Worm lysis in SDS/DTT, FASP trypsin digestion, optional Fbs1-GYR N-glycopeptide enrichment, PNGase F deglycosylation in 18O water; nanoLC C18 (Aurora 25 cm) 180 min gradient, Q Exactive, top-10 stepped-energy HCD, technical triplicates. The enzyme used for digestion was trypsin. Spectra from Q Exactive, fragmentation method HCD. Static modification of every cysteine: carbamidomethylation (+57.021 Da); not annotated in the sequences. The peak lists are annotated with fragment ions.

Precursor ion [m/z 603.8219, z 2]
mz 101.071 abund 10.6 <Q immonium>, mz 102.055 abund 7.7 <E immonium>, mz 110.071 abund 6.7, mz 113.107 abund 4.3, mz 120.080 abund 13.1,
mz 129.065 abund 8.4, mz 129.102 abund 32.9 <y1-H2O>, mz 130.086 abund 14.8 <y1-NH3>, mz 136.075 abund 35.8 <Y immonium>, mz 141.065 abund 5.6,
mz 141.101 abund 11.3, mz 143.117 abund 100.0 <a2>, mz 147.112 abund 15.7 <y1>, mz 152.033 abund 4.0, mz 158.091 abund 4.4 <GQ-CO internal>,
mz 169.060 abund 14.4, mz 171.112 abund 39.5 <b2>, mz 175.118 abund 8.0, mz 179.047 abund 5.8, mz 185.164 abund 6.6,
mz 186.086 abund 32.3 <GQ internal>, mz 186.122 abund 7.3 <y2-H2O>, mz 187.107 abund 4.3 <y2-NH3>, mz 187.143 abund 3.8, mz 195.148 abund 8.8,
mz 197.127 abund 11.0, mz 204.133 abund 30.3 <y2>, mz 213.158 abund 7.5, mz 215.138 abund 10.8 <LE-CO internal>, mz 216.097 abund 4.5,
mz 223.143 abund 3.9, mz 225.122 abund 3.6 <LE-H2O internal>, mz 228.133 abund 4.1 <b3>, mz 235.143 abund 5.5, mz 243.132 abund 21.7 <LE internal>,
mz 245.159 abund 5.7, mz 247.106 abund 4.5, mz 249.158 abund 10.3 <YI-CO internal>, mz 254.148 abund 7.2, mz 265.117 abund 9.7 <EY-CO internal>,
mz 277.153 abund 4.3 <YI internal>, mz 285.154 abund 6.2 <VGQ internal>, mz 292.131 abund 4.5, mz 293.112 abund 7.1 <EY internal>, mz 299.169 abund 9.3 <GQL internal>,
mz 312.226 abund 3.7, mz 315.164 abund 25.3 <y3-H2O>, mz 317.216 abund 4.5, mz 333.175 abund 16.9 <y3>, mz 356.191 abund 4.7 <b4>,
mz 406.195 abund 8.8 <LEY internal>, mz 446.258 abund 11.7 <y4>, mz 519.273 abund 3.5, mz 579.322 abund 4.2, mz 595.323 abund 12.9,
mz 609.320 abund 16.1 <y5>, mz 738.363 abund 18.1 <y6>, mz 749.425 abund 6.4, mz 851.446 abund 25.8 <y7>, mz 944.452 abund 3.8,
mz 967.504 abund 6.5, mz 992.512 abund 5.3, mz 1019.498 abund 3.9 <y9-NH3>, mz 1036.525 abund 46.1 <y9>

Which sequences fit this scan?
1. AVGQLEYIEGK	0.99

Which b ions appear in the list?
b2, b3 and b4.

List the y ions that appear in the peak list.
y1, y2, y3, y4, y5, y6, y7 and y9.

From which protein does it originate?
Aminopeptidase (bma-pam-1, A0A0H5S2I9), residues 233 to 243.